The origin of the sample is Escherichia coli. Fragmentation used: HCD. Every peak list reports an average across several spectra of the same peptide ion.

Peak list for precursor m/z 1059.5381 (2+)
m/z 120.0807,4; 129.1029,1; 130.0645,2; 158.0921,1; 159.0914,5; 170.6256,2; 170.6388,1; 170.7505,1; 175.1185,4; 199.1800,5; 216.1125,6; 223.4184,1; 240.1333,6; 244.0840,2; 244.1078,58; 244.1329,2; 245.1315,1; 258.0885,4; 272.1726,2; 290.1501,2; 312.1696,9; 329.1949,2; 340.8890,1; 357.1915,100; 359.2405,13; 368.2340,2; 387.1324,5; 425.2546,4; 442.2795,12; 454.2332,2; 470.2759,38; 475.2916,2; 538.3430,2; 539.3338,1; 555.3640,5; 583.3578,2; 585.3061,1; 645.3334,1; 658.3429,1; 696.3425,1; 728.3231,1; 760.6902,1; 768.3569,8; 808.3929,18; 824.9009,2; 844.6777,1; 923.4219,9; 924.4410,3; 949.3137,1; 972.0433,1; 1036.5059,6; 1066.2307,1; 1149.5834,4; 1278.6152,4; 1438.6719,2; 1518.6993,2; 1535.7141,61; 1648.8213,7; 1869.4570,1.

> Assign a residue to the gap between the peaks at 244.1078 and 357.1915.
Taking the difference yields 113.0837, in agreement with leucine or isoleucine (L/I), residue mass 113.0841.

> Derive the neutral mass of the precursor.
Using (m/z − 1.00728) × 2, the mass is 2117.062 Da.

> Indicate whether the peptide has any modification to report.
Yes, namely carbamidomethylation on C7.

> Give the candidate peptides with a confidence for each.
GWIIIPC(cam)ELIDYNGDALR
Assignment confidence: secure

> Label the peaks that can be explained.
158.0921 -> y1-NH3; 159.0914 -> imm(W); 175.1185 -> y1; 216.1125 -> a2; 244.1078 -> b2; 258.0885 -> internal-PC(cam); 329.1949 -> a3; 357.1915 -> b3; 359.2405 -> y3; 387.1324 -> internal-PC(cam)E; 442.2795 -> a4; 470.2759 -> b4; 555.3640 -> a5; 583.3578 -> b5; 645.3334 -> y6; 728.3231 -> internal-PC(cam)ELID; 768.3569 -> y13^2+; 808.3929 -> y7; 824.9009 -> y14^2+; 923.4219 -> y8; 924.4410 -> y8 isotope; 1036.5059 -> y9; 1149.5834 -> y10; 1278.6152 -> y11; 1438.6719 -> y12; 1518.6993 -> y13-NH3; 1535.7141 -> y13

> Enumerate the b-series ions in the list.
b2, b3, b4 and b5.

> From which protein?
Altronate oxidoreductase (uxaB, P0A6L7), residues 164 to 181.